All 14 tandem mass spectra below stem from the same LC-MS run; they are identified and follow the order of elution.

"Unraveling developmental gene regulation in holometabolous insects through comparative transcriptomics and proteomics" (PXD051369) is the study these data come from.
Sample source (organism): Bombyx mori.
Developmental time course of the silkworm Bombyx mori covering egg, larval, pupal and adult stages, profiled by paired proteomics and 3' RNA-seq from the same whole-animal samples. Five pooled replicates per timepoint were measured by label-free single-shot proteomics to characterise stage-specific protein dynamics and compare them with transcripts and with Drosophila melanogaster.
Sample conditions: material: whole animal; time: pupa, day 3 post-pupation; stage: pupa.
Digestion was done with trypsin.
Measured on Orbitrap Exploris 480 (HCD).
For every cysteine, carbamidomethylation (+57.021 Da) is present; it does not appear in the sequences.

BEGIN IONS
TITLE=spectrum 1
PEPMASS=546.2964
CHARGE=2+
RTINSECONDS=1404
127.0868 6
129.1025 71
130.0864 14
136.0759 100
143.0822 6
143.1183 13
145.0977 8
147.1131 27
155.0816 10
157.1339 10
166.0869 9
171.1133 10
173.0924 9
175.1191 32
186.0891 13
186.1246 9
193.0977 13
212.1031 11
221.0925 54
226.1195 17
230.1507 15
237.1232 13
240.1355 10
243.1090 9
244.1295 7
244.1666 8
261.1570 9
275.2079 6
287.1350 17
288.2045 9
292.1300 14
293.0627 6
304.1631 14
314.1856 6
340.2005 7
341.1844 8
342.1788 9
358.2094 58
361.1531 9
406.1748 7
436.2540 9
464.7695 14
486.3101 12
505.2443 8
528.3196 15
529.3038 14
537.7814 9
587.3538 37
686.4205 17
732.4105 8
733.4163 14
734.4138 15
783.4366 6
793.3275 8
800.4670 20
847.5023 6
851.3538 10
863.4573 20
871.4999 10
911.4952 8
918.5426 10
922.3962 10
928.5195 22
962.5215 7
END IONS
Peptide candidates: {"YGANVTKPNK": 0.99}
Monoisotopic mass: 1090.5771 Da
Fragment ions:
129.1025,y1-18
130.0864,y1-17
136.0759,immonium Y
147.1131,y1
186.0891,AN internal
193.0977,a2
212.1031,PN internal
221.0925,b2
230.1507,TK internal
243.1090,GAN internal
244.1295,y2-17
261.1570,y2
292.1300,b3
340.2005,y3-18
341.1844,y3-17
342.1788,GANV internal
358.2094,y3
406.1748,b4
436.2540,y8(2+)
464.7695,y9(2+)
486.3101,y4
505.2443,b5
537.7814,precursor-17(2+)
587.3538,y5
686.4205,y6
783.4366,y7-17
800.4670,y7
871.4999,y8
911.4952,y9-17
928.5195,y9

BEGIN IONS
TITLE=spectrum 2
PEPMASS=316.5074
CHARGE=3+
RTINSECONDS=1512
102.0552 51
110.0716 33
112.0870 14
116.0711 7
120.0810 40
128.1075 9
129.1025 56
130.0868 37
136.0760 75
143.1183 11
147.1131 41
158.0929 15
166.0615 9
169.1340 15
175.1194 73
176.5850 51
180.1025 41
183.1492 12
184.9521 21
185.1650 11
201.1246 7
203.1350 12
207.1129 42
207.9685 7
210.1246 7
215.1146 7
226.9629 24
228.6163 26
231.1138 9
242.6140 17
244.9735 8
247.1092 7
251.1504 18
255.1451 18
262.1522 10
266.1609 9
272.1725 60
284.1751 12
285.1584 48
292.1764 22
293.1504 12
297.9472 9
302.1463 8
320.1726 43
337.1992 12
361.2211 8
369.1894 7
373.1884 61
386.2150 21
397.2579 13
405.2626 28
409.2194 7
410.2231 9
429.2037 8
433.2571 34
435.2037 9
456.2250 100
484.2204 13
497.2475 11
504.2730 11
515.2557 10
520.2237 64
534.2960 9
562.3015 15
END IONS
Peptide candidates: {"RYIENPR": 0.99}
Monoisotopic mass: 946.4985 Da
From protein: T-complex protein 1 subunit gamma (101744569, A0A8R1WM51)
Residues: 232-238
Fragment ions:
102.0552,immonium E
112.0870,immonium R-17
136.0760,immonium Y
158.0929,y1-17
175.1194,y1
255.1451,y2-17
272.1725,y2
292.1764,a2
320.1726,b2
369.1894,y3-17
386.2150,y3
405.2626,a3
433.2571,b3
497.2475,y4-18
515.2557,y4
562.3015,b4

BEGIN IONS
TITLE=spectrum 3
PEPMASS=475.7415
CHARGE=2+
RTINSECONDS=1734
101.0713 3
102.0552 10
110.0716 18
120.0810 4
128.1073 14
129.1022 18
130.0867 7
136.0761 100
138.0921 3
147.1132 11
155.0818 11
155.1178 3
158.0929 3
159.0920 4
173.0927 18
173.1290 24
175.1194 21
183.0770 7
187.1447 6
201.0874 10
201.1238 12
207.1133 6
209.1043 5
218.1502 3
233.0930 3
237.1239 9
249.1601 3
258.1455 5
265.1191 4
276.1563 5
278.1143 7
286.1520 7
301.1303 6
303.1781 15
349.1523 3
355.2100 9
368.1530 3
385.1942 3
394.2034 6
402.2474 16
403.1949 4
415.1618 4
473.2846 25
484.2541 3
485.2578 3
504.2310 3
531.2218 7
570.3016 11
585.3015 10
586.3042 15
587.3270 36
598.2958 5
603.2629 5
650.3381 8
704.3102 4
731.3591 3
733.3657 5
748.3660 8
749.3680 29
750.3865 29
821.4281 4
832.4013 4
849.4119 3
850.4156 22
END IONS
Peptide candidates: {"EAYNAVQR": 0.90}
Monoisotopic mass: 949.4617 Da
Fragment ions:
101.0713,immonium Q
102.0552,a1
136.0761,immonium Y
158.0929,y1-17
173.0927,a2
175.1194,y1
183.0770,b2-18
201.0874,b2
278.1143,YN internal
286.1520,y2-17
303.1781,y2
349.1523,AYN internal
402.2474,y3
473.2846,y4
531.2218,b5-18
570.3016,y5-17
587.3270,y5
733.3657,y6-17
750.3865,y6
821.4281,y7

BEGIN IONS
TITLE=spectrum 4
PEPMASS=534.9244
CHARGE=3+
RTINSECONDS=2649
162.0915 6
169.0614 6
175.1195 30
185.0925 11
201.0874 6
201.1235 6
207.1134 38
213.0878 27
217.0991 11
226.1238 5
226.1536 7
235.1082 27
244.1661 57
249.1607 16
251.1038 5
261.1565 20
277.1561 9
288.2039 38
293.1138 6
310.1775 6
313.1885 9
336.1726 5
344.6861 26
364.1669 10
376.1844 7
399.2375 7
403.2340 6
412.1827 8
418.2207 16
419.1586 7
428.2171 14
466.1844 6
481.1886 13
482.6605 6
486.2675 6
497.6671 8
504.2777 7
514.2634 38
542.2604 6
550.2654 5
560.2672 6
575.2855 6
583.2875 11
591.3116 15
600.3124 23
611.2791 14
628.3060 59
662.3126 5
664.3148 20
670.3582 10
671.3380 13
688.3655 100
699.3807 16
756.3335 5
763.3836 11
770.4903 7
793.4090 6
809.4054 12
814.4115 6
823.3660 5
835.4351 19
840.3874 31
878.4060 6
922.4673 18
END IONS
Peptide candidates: {"RIEDNPDVNM(ox)DLR": 0.99}
Monoisotopic mass: 1601.7468 Da
From protein: Uncharacterized protein (A0A8R1WMI8)
Residues: 58-70
Fragment ions:
175.1195,y1
288.2039,y2
399.2375,b3
403.2340,y3
412.1827,b7-17(2+)
486.2675,a4
514.2634,b4
550.2654,y4
600.3124,a5
611.2791,b5-17
628.3060,b5
664.3148,y5
699.3807,y6-64
763.3836,y6
814.4115,y7-64
823.3660,b7-17
840.3874,b7
878.4060,y7
Likely co-fragmented peptide: FSFPSKDNK (2+, m/z 535.27): b2 235.1082, y2 261.1565, y3 376.1844, y4 504.2777, y5 591.3116, y6 688.3655, y7 835.4351, y8 922.4673

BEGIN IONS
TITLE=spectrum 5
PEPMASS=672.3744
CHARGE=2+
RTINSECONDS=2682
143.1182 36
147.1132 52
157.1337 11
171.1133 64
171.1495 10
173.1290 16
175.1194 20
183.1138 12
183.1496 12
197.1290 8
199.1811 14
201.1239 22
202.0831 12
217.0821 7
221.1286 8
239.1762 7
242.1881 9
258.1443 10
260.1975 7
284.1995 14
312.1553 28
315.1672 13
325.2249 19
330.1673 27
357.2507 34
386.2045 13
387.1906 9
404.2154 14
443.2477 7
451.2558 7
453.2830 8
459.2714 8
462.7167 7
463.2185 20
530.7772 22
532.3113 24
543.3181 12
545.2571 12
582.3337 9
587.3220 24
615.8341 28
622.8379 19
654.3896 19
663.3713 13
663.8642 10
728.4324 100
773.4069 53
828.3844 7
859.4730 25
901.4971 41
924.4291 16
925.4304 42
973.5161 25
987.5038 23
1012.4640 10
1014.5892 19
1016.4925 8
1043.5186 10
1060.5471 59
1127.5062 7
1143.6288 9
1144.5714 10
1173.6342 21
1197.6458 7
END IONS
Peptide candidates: {"VALSNMPVKQEK": 0.99}
Monoisotopic mass: 1342.7279 Da
From protein: Aminopeptidase (101743240, I3VR81)
Residues: 248-259
Fragment ions:
143.1182,a2
147.1132,y1
171.1133,b2
173.1290,LS-28 internal
183.1138,LS-18 internal
197.1290,PV internal
201.1239,LS internal
202.0831,SN internal
258.1443,y2-18
284.1995,b3
315.1672,LSN internal
325.2249,PVK internal
386.2045,y3-18
387.1906,y3-17
404.2154,y3
453.2830,PVKQ internal
530.7772,y9(2+)
532.3113,y4
587.3220,y10(2+)
622.8379,y11(2+)
663.3713,precursor-18(2+)
663.8642,precursor-17(2+)
728.4324,y6
859.4730,y7
973.5161,y8
1043.5186,y9-17
1060.5471,y9
1173.6342,y10

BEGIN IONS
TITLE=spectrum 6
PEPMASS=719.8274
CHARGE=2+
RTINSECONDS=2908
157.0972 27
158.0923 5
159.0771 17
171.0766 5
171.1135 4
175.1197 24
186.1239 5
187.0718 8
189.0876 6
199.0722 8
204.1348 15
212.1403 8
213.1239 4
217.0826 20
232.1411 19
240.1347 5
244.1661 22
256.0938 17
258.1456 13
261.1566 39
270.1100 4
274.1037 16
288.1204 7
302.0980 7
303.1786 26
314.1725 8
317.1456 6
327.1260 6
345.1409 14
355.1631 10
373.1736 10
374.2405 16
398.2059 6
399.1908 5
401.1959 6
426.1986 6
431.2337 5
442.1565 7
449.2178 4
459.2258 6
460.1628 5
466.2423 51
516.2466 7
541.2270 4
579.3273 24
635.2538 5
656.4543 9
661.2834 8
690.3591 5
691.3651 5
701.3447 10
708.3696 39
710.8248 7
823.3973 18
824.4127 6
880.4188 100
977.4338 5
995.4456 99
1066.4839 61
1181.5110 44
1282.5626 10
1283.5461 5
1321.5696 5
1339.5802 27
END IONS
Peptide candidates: {"VGTDADGDEIYAGR": 0.99}
Monoisotopic mass: 1437.6372 Da
Fragment ions:
157.0972,b2
158.0923,y1-17
159.0771,GT internal
175.1197,y1
187.0718,DA internal
189.0876,TD-28 internal
199.0722,TD-18 internal
217.0826,TD internal
232.1411,y2
240.1347,b3-18
256.0938,GTD-18 internal
258.1456,b3
270.1100,TDA-18 internal
274.1037,GTD internal
288.1204,TDA internal
302.0980,DAD internal
303.1786,y3
345.1409,GTDA internal
355.1631,b4-18
373.1736,b4
426.1986,b5-18
449.2178,y4-17
466.2423,y4
541.2270,b6-18
579.3273,y5
661.2834,y13-18(2+)
690.3591,y6-18
708.3696,y6
710.8248,precursor-18(2+)
823.3973,y7
880.4188,y8
977.4338,y9-18
995.4456,y9
1066.4839,y10
1181.5110,y11
1282.5626,y12
1321.5696,y13-18
1339.5802,y13

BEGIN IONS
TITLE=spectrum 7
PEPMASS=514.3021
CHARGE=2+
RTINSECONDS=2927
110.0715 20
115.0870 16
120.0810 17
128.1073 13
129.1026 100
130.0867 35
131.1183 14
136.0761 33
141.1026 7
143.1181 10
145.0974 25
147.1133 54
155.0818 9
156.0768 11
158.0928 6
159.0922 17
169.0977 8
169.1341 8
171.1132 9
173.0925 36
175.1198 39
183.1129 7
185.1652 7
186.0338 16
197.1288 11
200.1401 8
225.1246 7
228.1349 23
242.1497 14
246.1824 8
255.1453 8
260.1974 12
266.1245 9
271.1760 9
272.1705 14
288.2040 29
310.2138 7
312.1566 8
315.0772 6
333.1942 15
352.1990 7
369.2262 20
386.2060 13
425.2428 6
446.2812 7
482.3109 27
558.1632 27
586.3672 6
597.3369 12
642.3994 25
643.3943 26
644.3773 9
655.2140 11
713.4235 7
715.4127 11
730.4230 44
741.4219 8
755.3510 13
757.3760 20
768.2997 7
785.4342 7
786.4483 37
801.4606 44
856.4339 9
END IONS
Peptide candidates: {"AAKDPVLWK": 0.85, "anything else": 0.15}
Monoisotopic mass: 1026.5862 Da
Fragment ions:
115.0870,a2
129.1026,y1-18
130.0867,y1-17
147.1133,y1
159.0922,immonium W
271.1760,b3
333.1942,y2
386.2060,b4
446.2812,y3
642.3994,y5

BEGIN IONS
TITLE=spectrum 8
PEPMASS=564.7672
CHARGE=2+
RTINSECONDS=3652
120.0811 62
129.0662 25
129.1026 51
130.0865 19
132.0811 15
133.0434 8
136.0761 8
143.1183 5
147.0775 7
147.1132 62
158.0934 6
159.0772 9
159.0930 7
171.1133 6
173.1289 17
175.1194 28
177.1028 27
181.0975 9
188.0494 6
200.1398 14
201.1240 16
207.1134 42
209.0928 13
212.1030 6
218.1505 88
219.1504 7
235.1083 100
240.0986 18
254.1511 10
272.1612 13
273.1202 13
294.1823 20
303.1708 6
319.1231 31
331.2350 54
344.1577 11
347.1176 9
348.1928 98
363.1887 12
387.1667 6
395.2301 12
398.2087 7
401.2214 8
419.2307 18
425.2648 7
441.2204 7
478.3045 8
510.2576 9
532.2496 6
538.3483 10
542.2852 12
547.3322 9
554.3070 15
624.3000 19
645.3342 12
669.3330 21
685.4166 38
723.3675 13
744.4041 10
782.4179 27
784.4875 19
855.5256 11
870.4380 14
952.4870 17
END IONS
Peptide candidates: {"CWIDLHER": 0.90}
Monoisotopic mass: 1127.5182 Da
Fragment ions:
133.0434,a1
158.0934,y1-17
159.0930,immonium W
175.1194,y1
319.1231,a2
347.1176,b2
441.2204,y3
554.3070,y4
669.3330,y5
782.4179,y6

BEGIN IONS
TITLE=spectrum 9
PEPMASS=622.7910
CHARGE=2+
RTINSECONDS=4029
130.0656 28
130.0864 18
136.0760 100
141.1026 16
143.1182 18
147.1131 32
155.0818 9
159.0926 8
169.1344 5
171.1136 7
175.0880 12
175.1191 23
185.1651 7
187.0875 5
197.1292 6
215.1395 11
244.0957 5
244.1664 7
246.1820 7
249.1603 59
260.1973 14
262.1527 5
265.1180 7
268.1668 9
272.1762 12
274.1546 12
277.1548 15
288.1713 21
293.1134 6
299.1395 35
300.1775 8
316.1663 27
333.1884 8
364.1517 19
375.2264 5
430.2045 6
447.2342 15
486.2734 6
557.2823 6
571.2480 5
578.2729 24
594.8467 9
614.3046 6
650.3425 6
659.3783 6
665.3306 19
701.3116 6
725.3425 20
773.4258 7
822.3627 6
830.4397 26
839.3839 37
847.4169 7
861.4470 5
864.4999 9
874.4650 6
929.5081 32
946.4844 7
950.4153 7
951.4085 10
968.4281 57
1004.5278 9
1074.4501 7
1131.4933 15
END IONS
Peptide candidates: {"LYENFMNASR": 0.99}
Monoisotopic mass: 1243.5656 Da
From protein: Rho-GAP domain-containing protein (A0A8R2R5H6)
Residues: 342-351
Fragment ions:
136.0760,immonium Y
175.1191,y1
244.0957,EN internal
249.1603,a2
262.1527,y2
265.1180,YE-28 internal
277.1548,b2
293.1134,YE internal
316.1663,y3-17
333.1884,y3
430.2045,y4-17
447.2342,y4
578.2729,y5
725.3425,y6
822.3627,y7-17
839.3839,y7
950.4153,y8-18
951.4085,y8-17
968.4281,y8
1131.4933,y9

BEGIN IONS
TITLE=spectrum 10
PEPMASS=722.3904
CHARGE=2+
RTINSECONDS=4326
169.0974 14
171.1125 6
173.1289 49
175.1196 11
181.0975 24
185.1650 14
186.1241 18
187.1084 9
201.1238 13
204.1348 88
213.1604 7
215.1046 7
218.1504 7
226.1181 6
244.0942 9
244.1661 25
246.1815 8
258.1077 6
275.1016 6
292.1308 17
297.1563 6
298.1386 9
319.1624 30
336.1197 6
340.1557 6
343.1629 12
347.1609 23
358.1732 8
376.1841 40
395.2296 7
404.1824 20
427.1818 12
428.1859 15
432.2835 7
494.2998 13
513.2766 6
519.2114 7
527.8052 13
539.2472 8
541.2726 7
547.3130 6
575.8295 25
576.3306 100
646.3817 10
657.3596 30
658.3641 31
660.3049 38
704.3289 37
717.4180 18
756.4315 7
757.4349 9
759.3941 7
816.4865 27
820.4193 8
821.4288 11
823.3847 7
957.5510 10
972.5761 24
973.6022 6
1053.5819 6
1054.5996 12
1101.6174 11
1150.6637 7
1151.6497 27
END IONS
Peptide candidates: {"VDQEGVVAVDSVVK": 0.90}
Monoisotopic mass: 1442.7617 Da
Fragment ions:
187.1084,a2
215.1046,b2
246.1815,y2
343.1629,b3
432.2835,y4
547.3130,y5
646.3817,y6
717.4180,y7
816.4865,y8
972.5761,y10
1101.6174,y11

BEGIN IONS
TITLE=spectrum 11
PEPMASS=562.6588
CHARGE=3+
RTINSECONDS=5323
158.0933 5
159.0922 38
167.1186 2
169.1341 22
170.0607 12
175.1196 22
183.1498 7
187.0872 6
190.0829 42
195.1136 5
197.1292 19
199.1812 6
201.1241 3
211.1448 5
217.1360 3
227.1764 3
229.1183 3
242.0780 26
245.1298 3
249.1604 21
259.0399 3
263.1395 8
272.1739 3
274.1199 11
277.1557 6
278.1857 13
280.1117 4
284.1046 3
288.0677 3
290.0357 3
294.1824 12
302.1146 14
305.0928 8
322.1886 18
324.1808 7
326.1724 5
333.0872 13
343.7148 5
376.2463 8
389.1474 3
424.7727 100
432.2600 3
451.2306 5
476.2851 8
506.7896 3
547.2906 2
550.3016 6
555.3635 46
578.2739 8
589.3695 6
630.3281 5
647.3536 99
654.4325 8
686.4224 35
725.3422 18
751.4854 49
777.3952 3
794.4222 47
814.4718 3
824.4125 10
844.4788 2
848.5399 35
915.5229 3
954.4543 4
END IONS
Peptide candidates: {"TKEILQTWPLTTVR": 0.90}
Monoisotopic mass: 1684.9512 Da
Fragment ions:
158.0933,y1-17
159.0922,immonium W
175.1196,y1
343.7148,y6(2+)
476.2851,y4
589.3695,y5
686.4224,y6
814.4718,b7

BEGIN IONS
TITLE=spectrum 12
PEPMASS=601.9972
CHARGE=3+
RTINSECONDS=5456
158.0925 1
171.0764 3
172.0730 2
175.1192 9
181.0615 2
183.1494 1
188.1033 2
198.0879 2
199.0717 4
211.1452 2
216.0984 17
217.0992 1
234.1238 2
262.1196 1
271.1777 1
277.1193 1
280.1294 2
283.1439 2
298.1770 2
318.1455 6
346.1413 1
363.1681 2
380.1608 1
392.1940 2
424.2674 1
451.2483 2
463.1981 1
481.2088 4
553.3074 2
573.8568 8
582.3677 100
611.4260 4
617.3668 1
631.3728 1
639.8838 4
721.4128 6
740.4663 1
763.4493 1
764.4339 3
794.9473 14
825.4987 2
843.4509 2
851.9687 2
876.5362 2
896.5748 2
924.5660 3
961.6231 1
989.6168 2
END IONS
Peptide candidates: {"TNFYDPGLREPLIIR": 0.99}
Monoisotopic mass: 1802.9679 Da
From protein: N-sulfoglucosamine sulfohydrolase (A0A8R2AMQ8)
Residues: 288-302
Fragment ions:
158.0925,y1-17
175.1192,y1
183.1494,PL-28 internal
188.1033,a2
198.0879,b2-18
199.0717,b2-17
211.1452,PL internal
216.0984,b2
217.0992,b2 iso1
234.1238,NF-28 internal
262.1196,NF internal
271.1777,y2-17
346.1413,b3-17
363.1681,b3
424.2674,PGLR internal
553.3074,PGLRE internal
573.8568,y10-17(2+)
582.3677,y10(2+)
611.4260,y5
631.3728,y11-17(2+)
639.8838,y11(2+)
721.4128,y12(2+)
740.4663,y6
794.9473,y13(2+)
843.4509,y14-17(2+)
851.9687,y14(2+)
896.5748,y7

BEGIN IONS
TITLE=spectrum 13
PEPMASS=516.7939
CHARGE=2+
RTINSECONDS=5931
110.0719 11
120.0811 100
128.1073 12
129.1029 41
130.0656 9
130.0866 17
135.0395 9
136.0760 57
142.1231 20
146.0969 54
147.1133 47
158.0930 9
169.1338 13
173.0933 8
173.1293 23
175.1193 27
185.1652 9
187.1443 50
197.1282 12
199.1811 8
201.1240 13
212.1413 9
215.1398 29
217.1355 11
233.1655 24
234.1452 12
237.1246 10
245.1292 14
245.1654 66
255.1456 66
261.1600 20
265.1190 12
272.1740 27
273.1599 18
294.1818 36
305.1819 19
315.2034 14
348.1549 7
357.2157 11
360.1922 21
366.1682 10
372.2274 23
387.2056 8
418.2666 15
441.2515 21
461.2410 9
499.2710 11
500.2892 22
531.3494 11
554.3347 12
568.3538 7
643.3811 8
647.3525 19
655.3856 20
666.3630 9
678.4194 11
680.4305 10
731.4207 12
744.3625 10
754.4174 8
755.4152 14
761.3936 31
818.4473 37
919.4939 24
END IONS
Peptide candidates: {"ITYTLFFK": 0.99}
Monoisotopic mass: 1031.5692 Da
Fragment ions:
120.0811,immonium F
129.1029,y1-18
130.0866,y1-17
136.0760,immonium Y
147.1133,y1
187.1443,a2
197.1282,b2-18
215.1398,b2
294.1818,y2
348.1549,TYT-18 internal
360.1922,b3-18
366.1682,TYT internal
441.2515,y3
461.2410,b4-18
554.3347,y4
655.3856,y5
818.4473,y6
919.4939,y7

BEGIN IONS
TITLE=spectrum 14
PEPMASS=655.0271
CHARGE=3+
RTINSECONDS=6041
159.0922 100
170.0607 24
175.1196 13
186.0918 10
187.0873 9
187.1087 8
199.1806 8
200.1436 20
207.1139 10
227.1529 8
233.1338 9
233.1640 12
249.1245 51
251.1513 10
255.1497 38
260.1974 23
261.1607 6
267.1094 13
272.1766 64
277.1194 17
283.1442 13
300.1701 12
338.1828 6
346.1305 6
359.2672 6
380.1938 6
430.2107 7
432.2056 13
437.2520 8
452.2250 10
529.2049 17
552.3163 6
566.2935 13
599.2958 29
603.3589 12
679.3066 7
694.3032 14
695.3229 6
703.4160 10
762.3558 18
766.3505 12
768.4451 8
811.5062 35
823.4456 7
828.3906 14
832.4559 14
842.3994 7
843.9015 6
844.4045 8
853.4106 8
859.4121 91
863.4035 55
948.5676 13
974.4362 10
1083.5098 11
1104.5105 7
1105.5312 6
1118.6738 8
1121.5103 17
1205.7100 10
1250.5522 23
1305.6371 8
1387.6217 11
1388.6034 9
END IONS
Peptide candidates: {"WLEESLSGLHPNVAAVLK": 0.90}
Monoisotopic mass: 1962.0575 Da
From protein: N-alpha-acetyltransferase 15, NatA auxiliary subunit (A0A8R1WJQ2)
Residues: 719-736
Fragment ions:
159.0922,immonium W
260.1974,y2
272.1766,a2
300.1701,b2
359.2672,y3
552.3163,PNVAAV internal
603.3589,y12(2+)
703.4160,y14(2+)
811.5062,y8
823.4456,y16-18(2+)
832.4559,y16(2+)
948.5676,y9
1118.6738,y11
1205.7100,y12
Likely co-fragmented peptide: FESVIHEFDPYFNYR (3+, m/z 654.98): y1 175.1196, b2 277.1194, y2 338.1828, y3 452.2250, y4 599.2958, y5 762.3558, y6 859.4121, y7 974.4362, b9 1104.5105, y8 1121.5103, y9 1250.5522, y10 1387.6217